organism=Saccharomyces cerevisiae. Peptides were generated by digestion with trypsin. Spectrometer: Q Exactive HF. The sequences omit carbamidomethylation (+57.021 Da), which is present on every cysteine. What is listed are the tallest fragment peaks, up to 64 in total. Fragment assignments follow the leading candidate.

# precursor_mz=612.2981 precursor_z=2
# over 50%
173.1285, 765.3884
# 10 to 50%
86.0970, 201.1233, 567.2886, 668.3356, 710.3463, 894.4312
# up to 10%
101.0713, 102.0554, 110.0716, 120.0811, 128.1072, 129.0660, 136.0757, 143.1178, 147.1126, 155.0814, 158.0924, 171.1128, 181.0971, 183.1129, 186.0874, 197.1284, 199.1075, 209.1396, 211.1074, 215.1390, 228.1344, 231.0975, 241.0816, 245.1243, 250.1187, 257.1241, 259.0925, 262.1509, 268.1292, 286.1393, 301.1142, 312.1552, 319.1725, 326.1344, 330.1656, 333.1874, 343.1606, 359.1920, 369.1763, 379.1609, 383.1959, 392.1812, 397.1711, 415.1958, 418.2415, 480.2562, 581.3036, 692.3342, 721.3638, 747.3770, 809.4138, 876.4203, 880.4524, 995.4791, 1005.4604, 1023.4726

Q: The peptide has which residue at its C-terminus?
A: Arginine, written R.

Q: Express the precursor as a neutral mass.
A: It is 1222.582 Da, since (m/z − 1.00728) × 2 gives that value.

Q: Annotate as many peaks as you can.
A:
ion	m/z
y2+	262.1509
y3+	333.1874
y4+	480.2562
y5+	567.2886
y6+	668.3356
y7+	765.3884
y7++	383.1959
y8+	894.4312
y9+	1023.4726
b2+	201.1233
b3+	330.1656
y1-NH3+	158.0924
y2-NH3+	245.1243
y7-H2O+	747.3770
y8-H2O+	876.4203
y9-H2O+	1005.4604
b2-H2O+	183.1129
b3-H2O+	312.1552
a2+	173.1285
internal PT-CO	171.1128
internal PT-H2O	181.0971
internal PT	199.1075
internal EE-CO	231.0975
internal EE-H2O	241.0816
internal EE	259.0925
internal PTS-H2O	268.1292
internal PTS	286.1393
immonium L/I	86.0970
immonium E	102.0554
immonium F	120.0811

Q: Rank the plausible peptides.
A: {"SLEEPTSFASR": "99%"}

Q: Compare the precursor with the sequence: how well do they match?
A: The error is -1.1 ppm relative to the theoretical m/z of 612.2988.

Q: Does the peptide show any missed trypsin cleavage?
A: Missed cleavages: none.